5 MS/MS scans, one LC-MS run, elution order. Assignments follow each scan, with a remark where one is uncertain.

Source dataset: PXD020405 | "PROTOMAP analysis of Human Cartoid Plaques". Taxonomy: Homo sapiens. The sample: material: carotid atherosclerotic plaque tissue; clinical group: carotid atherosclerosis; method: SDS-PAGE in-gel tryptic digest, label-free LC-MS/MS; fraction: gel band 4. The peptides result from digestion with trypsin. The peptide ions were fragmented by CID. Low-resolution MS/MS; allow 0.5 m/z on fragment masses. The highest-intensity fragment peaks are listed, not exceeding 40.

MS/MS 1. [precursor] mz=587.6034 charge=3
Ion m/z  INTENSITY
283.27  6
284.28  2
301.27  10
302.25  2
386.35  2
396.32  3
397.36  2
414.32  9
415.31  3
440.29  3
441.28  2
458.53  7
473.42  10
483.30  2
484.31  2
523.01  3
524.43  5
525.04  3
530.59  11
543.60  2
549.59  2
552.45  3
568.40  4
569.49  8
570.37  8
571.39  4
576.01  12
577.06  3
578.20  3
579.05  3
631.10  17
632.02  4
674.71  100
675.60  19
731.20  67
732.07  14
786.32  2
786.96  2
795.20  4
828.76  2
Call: N(deam)GQISSEEPKQEEER - 70%; or NGQ(deam)ISSEEPKQEEER - 15%
The fragments leave the site open.
Labelled peaks (first sequence):
* 301.27 = b3
* 414.32 = b4
* 415.31 = b4 13C
* 483.30 = b5-H2O
* 523.01 = y8^2+
* 530.59 = y13^3+
* 631.10 = y10^2+
* 674.71 = y11^2+
* 731.20 = y12^2+

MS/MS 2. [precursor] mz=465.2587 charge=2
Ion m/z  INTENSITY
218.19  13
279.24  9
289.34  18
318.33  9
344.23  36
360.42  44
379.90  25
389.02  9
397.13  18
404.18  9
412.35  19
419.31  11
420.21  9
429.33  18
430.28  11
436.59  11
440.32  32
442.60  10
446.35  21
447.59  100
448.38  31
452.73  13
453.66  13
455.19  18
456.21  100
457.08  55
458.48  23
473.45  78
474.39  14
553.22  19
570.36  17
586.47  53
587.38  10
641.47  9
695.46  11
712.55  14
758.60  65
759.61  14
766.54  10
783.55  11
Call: GND(cam)IIAAAK - 90%
PTMs: carbamidomethylation on D3 | Chemical formula: C39H68N12O14
Labelled peaks:
* 218.19 = y2
* 289.34 = y3
* 344.23 = b3
* 360.42 = y4
* 379.90 = y7^2+
* 429.33 = a4
* 440.32 = b4-NH3
* 456.21 = parent-H2O^2+
* 473.45 = y5
* 474.39 = y5 13C
* 570.36 = b5
* 586.47 = y6
* 587.38 = y6 13C
* 641.47 = b6
* 695.46 = b7-NH3
* 712.55 = b7
* 758.60 = y7
* 759.61 = y7 13C
* 766.54 = b8-NH3
* 783.55 = b8

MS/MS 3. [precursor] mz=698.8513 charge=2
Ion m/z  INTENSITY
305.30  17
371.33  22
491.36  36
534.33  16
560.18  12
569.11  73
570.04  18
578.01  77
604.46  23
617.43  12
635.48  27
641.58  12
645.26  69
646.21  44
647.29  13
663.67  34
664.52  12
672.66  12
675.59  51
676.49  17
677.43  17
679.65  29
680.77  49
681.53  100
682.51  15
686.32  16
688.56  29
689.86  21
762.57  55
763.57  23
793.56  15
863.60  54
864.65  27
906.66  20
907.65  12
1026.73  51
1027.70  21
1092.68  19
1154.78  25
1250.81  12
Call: LEQYTSAIE(cam)GTK - 75%
Labelled peaks:
* 305.30 = y3
* 371.33 = b3
* 491.36 = y4
* 534.33 = b4
* 569.11 = y10-H2O^2+
* 578.01 = y10^2+
* 604.46 = y5
* 617.43 = b5-H2O
* 635.48 = b5
* 675.59 = y6
* 676.49 = y6 13C
* 689.86 = parent-H2O^2+
* 762.57 = y7
* 763.57 = y7 13C
* 793.56 = b7
* 863.60 = y8
* 864.65 = y8 13C
* 906.66 = b8
* 907.65 = b8 13C
* 1026.73 = y9
* 1027.70 = y9 13C
* 1092.68 = b9
* 1154.78 = y10
* 1250.81 = b11

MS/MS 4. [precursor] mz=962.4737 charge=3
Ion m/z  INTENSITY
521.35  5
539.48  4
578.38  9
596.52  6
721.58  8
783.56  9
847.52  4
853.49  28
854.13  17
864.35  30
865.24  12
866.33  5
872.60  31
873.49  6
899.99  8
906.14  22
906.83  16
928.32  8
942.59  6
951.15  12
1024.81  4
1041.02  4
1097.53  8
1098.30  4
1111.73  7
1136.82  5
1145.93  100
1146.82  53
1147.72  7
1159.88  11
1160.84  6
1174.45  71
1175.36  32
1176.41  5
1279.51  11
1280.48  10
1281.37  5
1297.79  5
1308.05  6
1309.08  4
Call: none found

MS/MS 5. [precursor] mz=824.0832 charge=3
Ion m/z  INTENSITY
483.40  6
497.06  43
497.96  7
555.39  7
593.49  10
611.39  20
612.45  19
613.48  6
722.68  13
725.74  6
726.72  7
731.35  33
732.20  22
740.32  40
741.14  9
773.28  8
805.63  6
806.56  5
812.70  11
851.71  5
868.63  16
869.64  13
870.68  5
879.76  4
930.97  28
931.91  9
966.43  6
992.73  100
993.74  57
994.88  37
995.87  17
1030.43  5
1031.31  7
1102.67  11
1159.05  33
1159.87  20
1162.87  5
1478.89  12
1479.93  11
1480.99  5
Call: GPP(ox)GSAGAP(ox)GKDGLNGLP(ox)GPIGP(ox)P(ox)GPR - 20%; or GPP(ox)GSAGAP(ox)GKDGLNGLP(ox)GPIGPP(ox)GP(ox)R - 20%
The fragments leave the site open.
Labelled peaks (first sequence):
* 483.40 = b6
* 497.06 = y10^2+
* 555.39 = y5
* 611.39 = b8
* 612.45 = y6
* 613.48 = y6 13C
* 740.32 = b17^2+
* 805.63 = y8-NH3
* 879.76 = y9
* 930.97 = y19^2+
* 966.43 = y20^2+
* 992.73 = y10
* 993.74 = y10 13C
* 1030.43 = y22^2+
* 1159.05 = y25^2+
* 1162.87 = y12
* 1478.89 = b17
* 1479.93 = b17 13C